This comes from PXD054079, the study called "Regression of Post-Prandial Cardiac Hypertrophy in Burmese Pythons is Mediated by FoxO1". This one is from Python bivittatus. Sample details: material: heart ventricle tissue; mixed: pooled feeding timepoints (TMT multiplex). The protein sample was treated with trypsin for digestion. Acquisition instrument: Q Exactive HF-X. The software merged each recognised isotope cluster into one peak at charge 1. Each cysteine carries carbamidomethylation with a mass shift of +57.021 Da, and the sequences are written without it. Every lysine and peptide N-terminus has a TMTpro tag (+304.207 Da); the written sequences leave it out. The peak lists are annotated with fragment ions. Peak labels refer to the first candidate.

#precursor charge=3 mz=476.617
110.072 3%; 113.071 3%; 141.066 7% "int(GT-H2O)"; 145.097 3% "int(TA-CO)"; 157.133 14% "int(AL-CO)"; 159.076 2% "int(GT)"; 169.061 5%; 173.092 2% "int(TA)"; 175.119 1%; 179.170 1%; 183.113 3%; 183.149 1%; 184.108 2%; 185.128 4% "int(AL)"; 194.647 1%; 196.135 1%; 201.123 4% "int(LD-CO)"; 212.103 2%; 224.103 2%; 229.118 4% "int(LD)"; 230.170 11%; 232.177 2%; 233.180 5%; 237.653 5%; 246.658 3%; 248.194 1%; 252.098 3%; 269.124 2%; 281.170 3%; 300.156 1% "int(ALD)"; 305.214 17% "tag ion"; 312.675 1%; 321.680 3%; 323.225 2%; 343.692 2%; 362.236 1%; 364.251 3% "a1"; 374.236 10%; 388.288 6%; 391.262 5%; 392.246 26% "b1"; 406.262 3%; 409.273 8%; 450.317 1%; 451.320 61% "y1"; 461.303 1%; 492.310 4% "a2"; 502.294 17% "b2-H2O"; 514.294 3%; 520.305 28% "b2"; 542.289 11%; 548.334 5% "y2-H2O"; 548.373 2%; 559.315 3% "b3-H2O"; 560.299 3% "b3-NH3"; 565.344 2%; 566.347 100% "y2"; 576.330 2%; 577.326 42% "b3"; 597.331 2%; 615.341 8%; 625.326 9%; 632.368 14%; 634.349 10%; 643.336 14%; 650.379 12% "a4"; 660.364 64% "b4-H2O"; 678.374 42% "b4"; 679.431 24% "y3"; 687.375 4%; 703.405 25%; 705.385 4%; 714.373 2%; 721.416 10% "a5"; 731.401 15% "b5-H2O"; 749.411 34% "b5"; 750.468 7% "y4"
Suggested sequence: SQGTALDK, secure
Formula: C49[13C]14H108N12[15N]4O20 | Intensity explained: 73% | Bond coverage: 7 of 7 | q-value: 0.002 | Source protein: Malate dehydrogenase (MDH1, A0A9F2R429) | Species: Python bivittatus | Observed mass: 1426.829 Da